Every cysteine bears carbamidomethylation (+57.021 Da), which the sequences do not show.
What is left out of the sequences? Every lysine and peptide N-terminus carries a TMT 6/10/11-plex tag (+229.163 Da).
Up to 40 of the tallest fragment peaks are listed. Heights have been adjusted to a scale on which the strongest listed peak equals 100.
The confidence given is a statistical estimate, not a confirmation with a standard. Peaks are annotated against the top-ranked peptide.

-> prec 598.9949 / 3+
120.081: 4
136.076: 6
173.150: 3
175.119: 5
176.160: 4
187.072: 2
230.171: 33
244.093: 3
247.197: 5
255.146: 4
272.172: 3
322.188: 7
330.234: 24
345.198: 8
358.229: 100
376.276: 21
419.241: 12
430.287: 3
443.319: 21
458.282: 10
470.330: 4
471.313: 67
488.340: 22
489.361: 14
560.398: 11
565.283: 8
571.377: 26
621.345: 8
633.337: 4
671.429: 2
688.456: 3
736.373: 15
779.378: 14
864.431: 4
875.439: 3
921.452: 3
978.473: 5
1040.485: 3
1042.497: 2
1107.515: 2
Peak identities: 136.076 (Y immonium), 230.171 (cleaved tag), 244.093 (int(GGE)), 345.198 (b1), 376.276 (y1), 430.287 (a2), 458.282 (b2), 489.361 (y2), 560.398 (y3), 621.345 (b3), 671.429 (y4-NH3), 688.456 (y4), 736.373 (b4), 864.431 (b5), 921.452 (b6), 978.473 (b7), 1107.515 (b8)
Plausible peptides:
1. DIYDQGGEQAIK [confident]
Modifications: only the fixed ones; Formula: C73[13C]8H129N17[15N]2O26; Explained intensity: 30%; Protein: DnaJ homolog subfamily A member 4 (Dnaja4, Q9JMC3); Precursor neutral mass: 1793.963 Da

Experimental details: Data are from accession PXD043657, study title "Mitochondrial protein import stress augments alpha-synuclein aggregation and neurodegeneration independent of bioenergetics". The material is from Mus musculus. Sample details: material: spinal cord, Triton X-100 insoluble fraction; extract: 0.5% Triton X-100 insoluble fraction. The peptides come from proteins digested with trypsin. Recorded on Orbitrap Fusion Lumos.